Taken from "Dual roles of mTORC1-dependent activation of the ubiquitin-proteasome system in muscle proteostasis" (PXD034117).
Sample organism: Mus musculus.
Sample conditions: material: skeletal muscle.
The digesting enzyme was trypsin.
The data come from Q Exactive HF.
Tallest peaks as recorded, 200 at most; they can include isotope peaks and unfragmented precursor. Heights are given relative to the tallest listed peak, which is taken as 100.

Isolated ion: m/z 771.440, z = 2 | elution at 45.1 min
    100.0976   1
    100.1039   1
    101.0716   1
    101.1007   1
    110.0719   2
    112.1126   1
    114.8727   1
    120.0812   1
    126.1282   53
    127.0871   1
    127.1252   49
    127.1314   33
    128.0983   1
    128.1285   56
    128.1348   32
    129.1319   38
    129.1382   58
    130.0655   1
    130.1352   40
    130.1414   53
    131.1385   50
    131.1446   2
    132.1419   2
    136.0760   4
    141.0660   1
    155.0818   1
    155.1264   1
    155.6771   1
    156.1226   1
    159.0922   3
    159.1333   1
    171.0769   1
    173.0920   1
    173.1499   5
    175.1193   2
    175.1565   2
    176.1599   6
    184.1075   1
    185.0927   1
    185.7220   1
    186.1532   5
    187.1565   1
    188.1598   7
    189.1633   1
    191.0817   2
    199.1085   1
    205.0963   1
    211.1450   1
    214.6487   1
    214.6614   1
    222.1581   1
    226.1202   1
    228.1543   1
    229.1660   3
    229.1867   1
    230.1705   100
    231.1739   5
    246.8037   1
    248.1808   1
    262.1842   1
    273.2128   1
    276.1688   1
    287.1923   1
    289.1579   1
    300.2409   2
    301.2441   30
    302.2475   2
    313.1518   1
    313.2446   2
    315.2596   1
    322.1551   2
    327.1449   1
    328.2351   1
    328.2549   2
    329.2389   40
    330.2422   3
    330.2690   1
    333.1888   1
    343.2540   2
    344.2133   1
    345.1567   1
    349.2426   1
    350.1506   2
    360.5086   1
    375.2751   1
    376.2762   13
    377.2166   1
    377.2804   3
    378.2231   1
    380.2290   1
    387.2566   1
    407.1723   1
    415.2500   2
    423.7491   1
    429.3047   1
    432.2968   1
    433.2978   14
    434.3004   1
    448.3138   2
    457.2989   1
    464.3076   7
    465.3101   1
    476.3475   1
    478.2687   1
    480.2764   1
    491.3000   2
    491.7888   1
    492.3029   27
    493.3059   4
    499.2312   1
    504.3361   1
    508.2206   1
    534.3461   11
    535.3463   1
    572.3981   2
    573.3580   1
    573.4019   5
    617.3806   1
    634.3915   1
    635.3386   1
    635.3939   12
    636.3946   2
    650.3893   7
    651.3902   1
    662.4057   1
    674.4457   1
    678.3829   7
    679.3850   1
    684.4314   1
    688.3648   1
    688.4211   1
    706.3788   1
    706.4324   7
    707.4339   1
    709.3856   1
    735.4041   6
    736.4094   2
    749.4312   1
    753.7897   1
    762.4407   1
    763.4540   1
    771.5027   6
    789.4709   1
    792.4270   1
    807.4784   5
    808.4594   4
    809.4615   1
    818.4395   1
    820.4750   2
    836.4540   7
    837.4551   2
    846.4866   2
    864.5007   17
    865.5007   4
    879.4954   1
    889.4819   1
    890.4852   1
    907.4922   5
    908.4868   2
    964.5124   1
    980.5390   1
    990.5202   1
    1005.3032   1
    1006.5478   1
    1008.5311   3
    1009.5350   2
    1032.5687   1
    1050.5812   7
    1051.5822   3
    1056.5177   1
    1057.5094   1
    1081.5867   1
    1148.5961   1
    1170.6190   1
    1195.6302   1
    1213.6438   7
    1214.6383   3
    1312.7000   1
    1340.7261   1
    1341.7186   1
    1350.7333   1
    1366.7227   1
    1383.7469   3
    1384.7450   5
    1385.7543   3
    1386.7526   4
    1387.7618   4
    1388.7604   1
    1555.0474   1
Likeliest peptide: (+229.16)-VYWGTATTGK(+229.16)
Est. probability: 99%
Mods: a TMT 6/10/11-plex tag on the N-terminus and a TMT 6/10/11-plex tag on K10; Formula: C66[13C]8H114N14[15N]2O19; Calculated monoisotopic mass: 1540.8655 Da; Explained intensity: 87%; Protein match: Tyrosine--tRNA ligase, cytoplasmic (Yars1, Q91WQ3); Position in protein: 38-47; Species: Mus musculus; Observed mass: 1540.865 Da; Residues the ladder does not order: none
Peak labels:
mz,ion
126.1282,reporter ion
127.1252,reporter ion
127.1314,reporter ion
128.1285,reporter ion
128.1348,reporter ion
129.1319,reporter ion
129.1382,reporter ion
130.1352,reporter ion
130.1414,reporter ion
131.1385,reporter ion
131.1446,reporter ion
132.1419,reporter ion isotope
136.0760,immonium Y
155.0818,internal TA-18
159.0922,immonium W
173.0920,internal TA
230.1705,whole tag
231.1739,whole tag isotope
301.2441,a1
302.2475,a1 isotope
322.1551,internal YW-28
327.1449,internal WGT-18
329.2389,b1
330.2422,b1 isotope
345.1567,internal WGT
350.1506,internal YW
376.2762,y1
377.2804,y1 isotope
407.1723,internal YWG
423.7491,y7-18^2
433.2978,y2
434.3004,y2 isotope
464.3076,a2
465.3101,a2 isotope
492.3029,b2
493.3059,b2 isotope
508.2206,internal YWGT
534.3461,y3
535.3463,y3 isotope
617.3806,y4-18
635.3939,y4
636.3946,y4 isotope
650.3893,a3
651.3902,a3 isotope
678.3829,b3
679.3850,b3 isotope
688.4211,y5-18
706.4324,y5
707.4339,y5 isotope
735.4041,b4
736.4094,b4 isotope
762.4407,p-18^2
789.4709,y6-18
807.4784,y6
808.4594,a5
809.4615,a5 isotope
818.4395,b5-18
836.4540,b5
837.4551,b5 isotope
846.4866,y7-18
864.5007,y7
865.5007,y7 isotope
879.4954,a6
889.4819,b6-18
890.4852,b6-18 isotope
907.4922,b6
980.5390,a7
990.5202,b7-18
1008.5311,b7
1009.5350,b7 isotope
1032.5687,y8-18
1050.5812,y8
1051.5822,y8 isotope
1148.5961,b9-18
1195.6302,y9-18
1213.6438,y9
1214.6383,y9 isotope